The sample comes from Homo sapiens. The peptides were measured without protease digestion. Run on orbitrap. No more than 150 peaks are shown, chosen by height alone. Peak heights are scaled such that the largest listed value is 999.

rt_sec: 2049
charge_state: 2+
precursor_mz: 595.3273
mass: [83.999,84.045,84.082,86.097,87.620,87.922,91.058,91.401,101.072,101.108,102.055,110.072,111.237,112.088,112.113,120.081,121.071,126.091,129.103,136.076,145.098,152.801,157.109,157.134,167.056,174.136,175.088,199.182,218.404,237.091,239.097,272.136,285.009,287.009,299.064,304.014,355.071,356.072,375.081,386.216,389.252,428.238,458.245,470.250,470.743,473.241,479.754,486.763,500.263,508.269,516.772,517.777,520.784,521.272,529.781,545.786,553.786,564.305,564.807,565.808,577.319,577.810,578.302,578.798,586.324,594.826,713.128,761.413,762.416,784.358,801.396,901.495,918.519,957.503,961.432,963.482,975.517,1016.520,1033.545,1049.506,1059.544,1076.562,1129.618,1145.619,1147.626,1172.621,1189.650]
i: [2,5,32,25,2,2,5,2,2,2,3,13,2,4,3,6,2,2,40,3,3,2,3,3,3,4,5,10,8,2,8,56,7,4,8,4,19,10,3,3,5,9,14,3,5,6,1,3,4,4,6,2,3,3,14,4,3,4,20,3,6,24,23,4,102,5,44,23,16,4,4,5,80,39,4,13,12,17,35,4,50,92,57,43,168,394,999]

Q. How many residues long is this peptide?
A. 9 residues in total.

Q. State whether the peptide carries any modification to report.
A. No, there is none to report.

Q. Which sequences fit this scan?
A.
1. RDRPFERTI, near certain

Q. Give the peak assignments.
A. E-H2O immonium 84.045; L/I immonium 86.097; E immonium 102.055; R-NH3 immonium 112.088; F immonium 120.081; b2 272.136; y3 389.252; b3 428.238; b7-H2O²⁺ 470.250; b7-NH3²⁺ 470.743; b4-NH3 508.269; b8²⁺ 529.781; p-H2O²⁺ 586.324; b6 801.396; y7-NH3 901.495; y7 918.519; b7 957.503; y8-NH3 1016.520; y8 1033.545; p 1189.650

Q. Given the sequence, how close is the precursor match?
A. Calculated m/z 595.3255 implies an error of +3.1 ppm.

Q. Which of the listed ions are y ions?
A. y3, y7 and y8.